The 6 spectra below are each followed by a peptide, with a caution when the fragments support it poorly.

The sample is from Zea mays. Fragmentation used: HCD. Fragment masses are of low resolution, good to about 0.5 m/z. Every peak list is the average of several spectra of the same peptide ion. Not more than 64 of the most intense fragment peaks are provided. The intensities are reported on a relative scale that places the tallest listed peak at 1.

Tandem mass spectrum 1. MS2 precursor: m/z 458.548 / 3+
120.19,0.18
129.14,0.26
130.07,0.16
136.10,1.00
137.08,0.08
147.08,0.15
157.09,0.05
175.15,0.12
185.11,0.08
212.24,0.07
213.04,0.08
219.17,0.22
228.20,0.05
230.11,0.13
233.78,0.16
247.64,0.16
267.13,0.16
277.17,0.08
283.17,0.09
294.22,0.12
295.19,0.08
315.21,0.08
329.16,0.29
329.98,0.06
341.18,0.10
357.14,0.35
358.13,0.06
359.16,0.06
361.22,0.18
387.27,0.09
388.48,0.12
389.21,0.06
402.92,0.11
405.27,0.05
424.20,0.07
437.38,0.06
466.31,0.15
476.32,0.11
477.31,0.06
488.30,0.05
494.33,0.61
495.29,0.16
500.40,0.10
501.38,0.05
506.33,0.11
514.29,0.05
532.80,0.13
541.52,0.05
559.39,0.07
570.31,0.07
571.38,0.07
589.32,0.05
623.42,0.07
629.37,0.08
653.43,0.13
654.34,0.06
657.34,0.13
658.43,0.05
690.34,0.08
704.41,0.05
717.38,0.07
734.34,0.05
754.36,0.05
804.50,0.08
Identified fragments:
y1: 147.08
y2: 294.22
y4: 570.31
y5: 717.38
b2: 228.20
b3: 357.14
b4: 494.33
b4++: 247.64
b5: 657.34
b6: 804.50
b6++: 402.92
y3-H2O: 405.27
a4: 466.31
a1 or y1-H2O: 129.14
b5++ or a3: 329.16
b7++ or b4-H2O: 476.32
immonium F: 120.19
immonium Y: 136.10
b3 isotope: 358.13
b4 isotope: 495.29
b5 isotope: 658.43
Potential peptides:
1) RAEHYFFEM[+15.9949]K | confident, 99%
Molecular formula: C63H88N16O17S

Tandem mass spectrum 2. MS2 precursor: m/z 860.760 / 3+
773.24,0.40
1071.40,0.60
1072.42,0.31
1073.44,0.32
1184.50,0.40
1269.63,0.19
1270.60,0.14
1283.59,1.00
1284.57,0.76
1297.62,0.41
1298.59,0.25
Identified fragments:
y12: 1073.44
y14: 1283.59
b6: 773.24
b9: 1071.40
b10: 1184.50
b11: 1297.62
a11: 1269.63
b9 isotope: 1072.42
y14 isotope: 1284.57
b11 isotope: 1298.59
Potential peptides:
1) RDEDEQLGQLLPLDAEVNGAAGGGR | tentative, 60%

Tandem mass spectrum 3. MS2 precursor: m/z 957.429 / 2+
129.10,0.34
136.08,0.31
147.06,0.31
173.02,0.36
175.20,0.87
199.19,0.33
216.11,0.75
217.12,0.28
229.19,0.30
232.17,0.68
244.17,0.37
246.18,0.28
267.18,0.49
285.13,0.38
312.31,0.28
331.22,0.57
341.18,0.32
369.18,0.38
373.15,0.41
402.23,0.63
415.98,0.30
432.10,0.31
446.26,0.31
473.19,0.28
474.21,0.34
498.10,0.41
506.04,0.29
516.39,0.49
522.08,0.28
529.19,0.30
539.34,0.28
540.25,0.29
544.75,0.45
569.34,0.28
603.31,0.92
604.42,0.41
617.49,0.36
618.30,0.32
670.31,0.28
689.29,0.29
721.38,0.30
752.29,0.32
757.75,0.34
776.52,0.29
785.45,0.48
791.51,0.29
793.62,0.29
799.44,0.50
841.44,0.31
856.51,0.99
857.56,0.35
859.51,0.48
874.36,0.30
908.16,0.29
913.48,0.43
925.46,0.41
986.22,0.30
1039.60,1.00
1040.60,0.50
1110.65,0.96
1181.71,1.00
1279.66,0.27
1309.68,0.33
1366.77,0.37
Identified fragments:
y1: 175.20
y2: 232.17
y3: 331.22
y4: 402.23
y5: 516.39
y6: 603.31
y8: 799.44
y9: 856.51
y11++: 569.34
y13: 1279.66
b2: 216.11
y10-H3PO4: 925.46
y11-H3PO4: 1039.60
y12-H3PO4: 1110.65
y13-H3PO4: 1181.71
y15-H3PO4: 1309.68
y16-H3PO4: 1366.77
b3-H2O: 285.13
b4-H2O: 432.10
b8-NH3: 689.29
b10-NH3: 874.36
y6 isotope: 604.42
y9 isotope: 857.56
y11-H3PO4 isotope: 1040.60
Potential peptides:
1) NTSFGGAAANS[+79.9663]GPVSNAVGR | confident, 99%
Molecular formula: C75H121N26O31P

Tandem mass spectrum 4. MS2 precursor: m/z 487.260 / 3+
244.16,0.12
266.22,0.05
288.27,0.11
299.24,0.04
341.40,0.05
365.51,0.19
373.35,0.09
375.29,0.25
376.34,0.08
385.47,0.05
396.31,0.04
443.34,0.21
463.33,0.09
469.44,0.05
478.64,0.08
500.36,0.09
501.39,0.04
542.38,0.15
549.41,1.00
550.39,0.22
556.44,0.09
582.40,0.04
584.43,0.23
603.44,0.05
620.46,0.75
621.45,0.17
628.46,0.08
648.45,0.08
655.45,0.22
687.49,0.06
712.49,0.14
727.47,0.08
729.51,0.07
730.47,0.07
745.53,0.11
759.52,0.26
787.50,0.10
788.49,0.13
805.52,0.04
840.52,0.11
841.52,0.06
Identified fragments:
y2: 288.27
y3: 375.29
y5: 549.41
y6: 620.46
y8: 805.52
b5: 584.43
b6: 655.45
b7: 712.49
b8: 840.52
y6-NH3: 603.44
y7-H2O: 730.47
y8-H2O: 787.50
y8-NH3: 788.49
a4: 443.34
a5: 556.44
y3 isotope: 376.34
y5 isotope: 550.39
y6 isotope: 621.45
b8 isotope: 841.52
Potential peptides:
1) LGHYIAGQASSSIR | confident, 99%
Molecular formula: C63H102N20O20

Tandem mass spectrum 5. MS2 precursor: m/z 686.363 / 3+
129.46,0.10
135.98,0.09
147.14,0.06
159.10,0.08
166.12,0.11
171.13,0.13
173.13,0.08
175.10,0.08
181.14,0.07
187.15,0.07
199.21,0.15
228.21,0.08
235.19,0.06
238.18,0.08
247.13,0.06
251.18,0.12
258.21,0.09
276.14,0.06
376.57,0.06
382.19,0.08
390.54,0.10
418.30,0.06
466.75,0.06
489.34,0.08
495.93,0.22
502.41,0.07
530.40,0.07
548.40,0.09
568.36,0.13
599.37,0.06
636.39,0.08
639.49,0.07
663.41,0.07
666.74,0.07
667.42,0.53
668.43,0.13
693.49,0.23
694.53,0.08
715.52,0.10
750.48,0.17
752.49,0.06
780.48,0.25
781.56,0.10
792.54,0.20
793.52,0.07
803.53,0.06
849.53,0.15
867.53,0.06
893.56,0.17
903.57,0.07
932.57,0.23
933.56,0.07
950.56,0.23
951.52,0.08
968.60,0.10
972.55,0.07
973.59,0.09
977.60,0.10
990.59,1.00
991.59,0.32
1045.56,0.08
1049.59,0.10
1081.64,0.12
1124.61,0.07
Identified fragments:
y1: 147.14
y2: 276.14
y4: 489.34
y5: 636.39
y6: 693.49
y7: 792.54
y8: 893.56
y9: 990.59
y9++: 495.93
b2: 251.18
b3: 382.19
b5: 568.36
b6: 667.42
b7: 780.48
b8: 867.53
b9: 968.60
y2-H2O: 258.21
y9-NH3: 973.59
b8-H2O: 849.53
b9-H2O: 950.56
b10-H2O: 1049.59
a7: 752.49
b6 isotope: 668.43
y6 isotope: 694.53
b7 isotope: 781.56
y7 isotope: 793.52
b9-H2O isotope: 951.52
y9 isotope: 991.59
Potential peptides:
1) LHMGEVLSTVPTVGFNVEK | confident, 99%
Molecular formula: C92H149N23O28S

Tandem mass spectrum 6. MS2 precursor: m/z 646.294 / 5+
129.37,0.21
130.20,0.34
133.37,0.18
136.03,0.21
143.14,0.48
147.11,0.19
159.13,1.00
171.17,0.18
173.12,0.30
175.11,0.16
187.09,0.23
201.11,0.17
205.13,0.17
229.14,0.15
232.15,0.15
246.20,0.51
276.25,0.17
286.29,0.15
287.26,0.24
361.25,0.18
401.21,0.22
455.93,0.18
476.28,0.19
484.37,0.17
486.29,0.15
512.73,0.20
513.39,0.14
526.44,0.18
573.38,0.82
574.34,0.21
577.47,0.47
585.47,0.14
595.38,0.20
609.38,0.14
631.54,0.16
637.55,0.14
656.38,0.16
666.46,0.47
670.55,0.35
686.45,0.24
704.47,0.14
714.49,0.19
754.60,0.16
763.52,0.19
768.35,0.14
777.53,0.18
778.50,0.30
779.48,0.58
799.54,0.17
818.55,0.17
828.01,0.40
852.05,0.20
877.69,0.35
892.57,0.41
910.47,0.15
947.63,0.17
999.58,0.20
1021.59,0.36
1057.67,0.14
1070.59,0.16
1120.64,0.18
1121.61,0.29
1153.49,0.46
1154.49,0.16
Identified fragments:
y1: 175.11
y2: 246.20
y3: 361.25
y4: 476.28
y5: 573.38
y5++: 287.26
y6: 686.45
y7: 799.54
y9: 999.58
y10: 1070.59
y16++: 852.05
b2: 286.29
b5: 609.38
b8: 910.47
b8++: 455.93
b9++: 484.37
b10++: 512.73
b11: 1153.49
b11++: 577.47
b12++: 670.55
b13++: 763.52
y2-NH3: 229.14
y20+++ or b13-H2O++: 754.60
immonium Y: 136.03
immonium W: 159.13
y5 isotope: 574.34
b11 isotope: 1154.49
Potential peptides:
1) REHGEEGDGGEWWSTSGYHASLLLPDDAR | confident, 99%
Molecular formula: C139H199N41O49